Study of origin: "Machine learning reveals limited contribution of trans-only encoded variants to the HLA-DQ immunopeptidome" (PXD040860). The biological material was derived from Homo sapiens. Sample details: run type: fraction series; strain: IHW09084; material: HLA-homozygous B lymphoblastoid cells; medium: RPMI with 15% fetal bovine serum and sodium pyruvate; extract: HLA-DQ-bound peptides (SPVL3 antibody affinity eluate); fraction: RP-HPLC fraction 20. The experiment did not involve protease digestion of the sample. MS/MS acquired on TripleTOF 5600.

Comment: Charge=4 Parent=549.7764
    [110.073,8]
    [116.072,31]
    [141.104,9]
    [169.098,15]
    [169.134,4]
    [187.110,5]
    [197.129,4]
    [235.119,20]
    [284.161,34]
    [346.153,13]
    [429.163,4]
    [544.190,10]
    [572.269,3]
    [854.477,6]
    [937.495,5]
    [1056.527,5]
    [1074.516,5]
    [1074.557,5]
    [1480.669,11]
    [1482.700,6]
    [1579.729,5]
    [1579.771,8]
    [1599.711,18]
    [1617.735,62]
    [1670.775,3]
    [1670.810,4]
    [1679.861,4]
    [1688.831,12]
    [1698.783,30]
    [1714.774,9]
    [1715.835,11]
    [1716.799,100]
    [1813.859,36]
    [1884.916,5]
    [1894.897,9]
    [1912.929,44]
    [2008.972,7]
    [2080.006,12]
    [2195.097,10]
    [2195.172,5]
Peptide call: HPEGQLKFHPDTDDVPVPAP [strong]
Modified residues: none; Precursor error: +5.3 ppm; Share of listed intensity explained: 77%; Bonds covered: 9 of 19; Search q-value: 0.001; From protein: Nucleobindin-1 (NUCB1, Q02818); Taxon: Homo sapiens; Observed mass: 2195.076 Da
Fragment ions:
- 1716.80: b15
- 1617.74: b14
- 1912.93: b17
- 1813.86: b16
- 284.16: y3
- 116.07: y1
- 1698.78: b15-H2O
- 235.12: b2
- 1599.71: b14-H2O
- 169.10: y2-H2O
- 346.15: b3-H2O
- 544.19: internal PDTDD
- 1894.90: b17-H2O
- 110.07: H immonium
- 187.11: y2
- 1056.53: b9-H2O
- 937.50: b8
- 1074.56: b9
- 429.16: internal PDTD
- 169.13: internal VP-CO
- 197.13: internal VP